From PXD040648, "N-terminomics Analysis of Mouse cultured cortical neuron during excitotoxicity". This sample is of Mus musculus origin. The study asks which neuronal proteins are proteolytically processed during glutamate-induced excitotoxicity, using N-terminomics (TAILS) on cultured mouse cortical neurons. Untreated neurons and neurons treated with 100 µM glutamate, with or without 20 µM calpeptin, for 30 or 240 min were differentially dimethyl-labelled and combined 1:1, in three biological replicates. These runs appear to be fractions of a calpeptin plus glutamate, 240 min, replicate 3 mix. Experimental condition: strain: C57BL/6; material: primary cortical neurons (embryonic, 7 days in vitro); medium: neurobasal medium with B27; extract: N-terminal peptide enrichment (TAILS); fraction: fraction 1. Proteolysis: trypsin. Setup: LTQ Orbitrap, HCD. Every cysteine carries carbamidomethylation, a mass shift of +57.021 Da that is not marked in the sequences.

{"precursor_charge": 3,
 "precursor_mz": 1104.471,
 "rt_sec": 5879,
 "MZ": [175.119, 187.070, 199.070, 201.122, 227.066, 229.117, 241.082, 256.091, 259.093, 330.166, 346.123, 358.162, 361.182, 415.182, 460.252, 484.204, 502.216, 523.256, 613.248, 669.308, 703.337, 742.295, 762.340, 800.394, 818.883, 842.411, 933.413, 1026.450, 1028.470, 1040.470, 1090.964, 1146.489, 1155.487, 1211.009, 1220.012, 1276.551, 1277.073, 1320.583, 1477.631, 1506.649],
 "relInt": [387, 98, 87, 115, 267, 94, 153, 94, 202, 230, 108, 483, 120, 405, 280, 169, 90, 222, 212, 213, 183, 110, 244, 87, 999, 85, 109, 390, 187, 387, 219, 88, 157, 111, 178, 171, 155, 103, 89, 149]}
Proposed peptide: [Acetyl]-SDLGSEELEEEGENDLGEYEGERNEVGER (99%)
Elemental formula: C133H203N37O62
Calculated monoisotopic mass: 3310.3869 Da
Explained intensity: 90%
Backbone bonds with an ion: 17 of 28
Organism: Mus musculus
Observed mass: 3310.391 Da
Residues whose order the peaks leave open: S1-L3, G12-E13, N14-D15, G17-E18, Y19-E20, G21-R23, N24-E25, G27-E28
Fragment annotation: 175.119 -> y(1); 187.070 -> int. EG; 201.122 -> int. DL-CO; 227.066 -> b(2)-H2O; 229.117 -> int. DL; 241.082 -> int. EE-H2O; 259.093 -> int. EE; 330.166 -> a(3); 346.123 -> int. SEE; 358.162 -> b(3); 361.182 -> y(3); 415.182 -> b(4); 460.252 -> y(4); 484.204 -> b(5)-H2O; 502.216 -> b(5); 523.256 -> y(9)++; 613.248 -> b(6)-H2O; 669.308 -> y(11)++; 703.337 -> y(6); 742.295 -> b(7)-H2O; 762.340 -> y(13)++; 818.883 -> y(14)++; 842.411 -> y(7)-NH3; 933.413 -> y(16)++; 1026.450 -> y(18)++; 1028.470 -> y(9)-NH3; 1090.964 -> y(19)++; 1146.489 -> y(20)-H2O++; 1155.487 -> y(20)++; 1211.009 -> y(21)-H2O++; 1220.012 -> y(21)++; 1276.551 -> y(22)++; 1320.583 -> y(11)-NH3; 1477.631 -> y(26)++; 1506.649 -> y(13)-NH3